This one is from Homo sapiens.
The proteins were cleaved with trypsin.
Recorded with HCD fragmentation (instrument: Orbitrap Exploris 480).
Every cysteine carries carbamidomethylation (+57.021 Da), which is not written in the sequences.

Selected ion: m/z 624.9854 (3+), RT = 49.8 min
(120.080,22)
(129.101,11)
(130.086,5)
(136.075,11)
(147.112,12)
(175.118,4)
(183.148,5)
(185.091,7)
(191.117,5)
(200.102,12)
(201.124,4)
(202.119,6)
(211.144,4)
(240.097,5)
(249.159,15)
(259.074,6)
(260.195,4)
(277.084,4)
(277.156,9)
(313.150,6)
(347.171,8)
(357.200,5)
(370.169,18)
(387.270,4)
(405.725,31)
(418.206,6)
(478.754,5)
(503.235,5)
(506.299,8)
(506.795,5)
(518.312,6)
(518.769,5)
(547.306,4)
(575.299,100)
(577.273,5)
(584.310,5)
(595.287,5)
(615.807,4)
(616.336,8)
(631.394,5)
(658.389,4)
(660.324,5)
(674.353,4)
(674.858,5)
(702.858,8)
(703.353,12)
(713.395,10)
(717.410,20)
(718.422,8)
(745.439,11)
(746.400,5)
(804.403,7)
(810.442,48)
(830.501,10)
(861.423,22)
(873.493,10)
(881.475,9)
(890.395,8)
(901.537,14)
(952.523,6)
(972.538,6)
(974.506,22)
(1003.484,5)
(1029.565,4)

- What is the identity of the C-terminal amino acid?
  Arginine, written R.

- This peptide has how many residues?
  21 residues.

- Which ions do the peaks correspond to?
  y1 175.12
b2 185.09
b3 313.15
y7^2+ 357.20
b4 370.17
y8^2+ 405.73
y6 616.34
y15^2+ 674.35
y15^2+ iso1 674.86
y16^2+ 702.86
y7 713.40
y8 810.44
y9 881.48
y10 952.52

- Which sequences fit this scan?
  (+42.01)-AAQGVGPGPGSAAPPGLEAAR, confident, 99%